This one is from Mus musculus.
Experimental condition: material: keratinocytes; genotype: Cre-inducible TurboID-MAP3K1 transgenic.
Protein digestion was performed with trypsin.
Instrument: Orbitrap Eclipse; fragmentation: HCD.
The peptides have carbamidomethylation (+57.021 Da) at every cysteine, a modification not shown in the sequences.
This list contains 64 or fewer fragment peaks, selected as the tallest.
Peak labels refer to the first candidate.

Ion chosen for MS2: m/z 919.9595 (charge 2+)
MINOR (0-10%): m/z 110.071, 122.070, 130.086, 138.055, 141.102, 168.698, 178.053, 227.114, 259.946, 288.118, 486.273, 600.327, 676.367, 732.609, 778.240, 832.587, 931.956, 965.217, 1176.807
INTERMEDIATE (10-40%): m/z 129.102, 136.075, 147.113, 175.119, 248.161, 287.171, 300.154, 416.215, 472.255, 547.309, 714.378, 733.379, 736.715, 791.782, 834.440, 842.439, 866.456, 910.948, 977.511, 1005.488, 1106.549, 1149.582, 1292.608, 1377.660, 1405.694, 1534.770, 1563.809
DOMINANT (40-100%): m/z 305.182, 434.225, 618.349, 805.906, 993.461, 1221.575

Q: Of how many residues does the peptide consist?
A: A total of 16 residues.

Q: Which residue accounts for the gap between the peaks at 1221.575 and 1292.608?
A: A difference of 71.033 is observed; it matches alanine (A), residue mass 71.037.

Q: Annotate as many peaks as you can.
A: 147.113 = y1 +K, 248.161 = y2 +T, 305.182 = y3 +G, 434.225 = y4 +E, 547.309 = y5 +I, 618.349 = y6 +A, 733.379 = y7 +N[+0.9840], 805.906 = y14²⁺, 472.255 = b4, 714.378 = b6 +LE, 842.439 = b7 +Q, 1106.549 = b9 +YT, 1221.575 = b10 +N[+0.9840], 1292.608 = b11 +A, 1405.694 = b12 +I, 129.102 = y1-H2O, 130.086 = y1-NH3, 287.171 = y3-H2O, 416.215 = y4-H2O, 910.948 = prec-H2O²⁺, 288.118 = internal-TN[+0.9840]A, 300.154 = internal-N[+0.9840]AI, 136.075 = imm Y

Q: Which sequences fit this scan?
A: IDSRLEQYTN[+0.9840]AIEGTK, probability 99%

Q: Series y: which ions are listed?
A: y1, y2, y3, y4, y5, y6, y7 and y14.

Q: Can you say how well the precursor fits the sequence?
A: Computed m/z 919.9602, giving -0.7 ppm error.